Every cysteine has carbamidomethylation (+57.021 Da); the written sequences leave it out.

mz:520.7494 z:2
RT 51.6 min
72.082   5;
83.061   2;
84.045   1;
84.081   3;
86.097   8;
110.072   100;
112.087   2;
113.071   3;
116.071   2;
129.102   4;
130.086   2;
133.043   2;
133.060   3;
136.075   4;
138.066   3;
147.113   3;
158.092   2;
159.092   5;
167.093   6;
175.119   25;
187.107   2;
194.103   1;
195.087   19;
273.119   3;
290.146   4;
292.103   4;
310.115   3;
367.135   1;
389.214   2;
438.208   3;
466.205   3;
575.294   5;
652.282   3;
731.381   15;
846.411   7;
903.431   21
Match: HGDGVWVDR - 99%
Mods: none
Share of listed intensity explained: 85%
Order taken from the database: none
Explained peaks: imm. V at 72.08, imm. H at 110.07, imm. R-NH3 at 112.09, y1-NH3 at 158.09, imm. W at 159.09, a2 at 167.09, y1 at 175.12, b2 at 195.09, y2-NH3 at 273.12, y2 at 290.15, b3-H2O at 292.10, b3 at 310.12, b4 at 367.14, y3 at 389.21, a5 at 438.21, b5 at 466.21, y4 at 575.29, b6 at 652.28, y6 at 731.38, y7 at 846.41, y8 at 903.43

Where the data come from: The sample originates from Glycine max. The sample: material: leaf; setting: growth chamber, vermiculite; time: 28 days after planting. Digestion of the proteins employed trypsin. The peptides were measured on Q Exactive HF.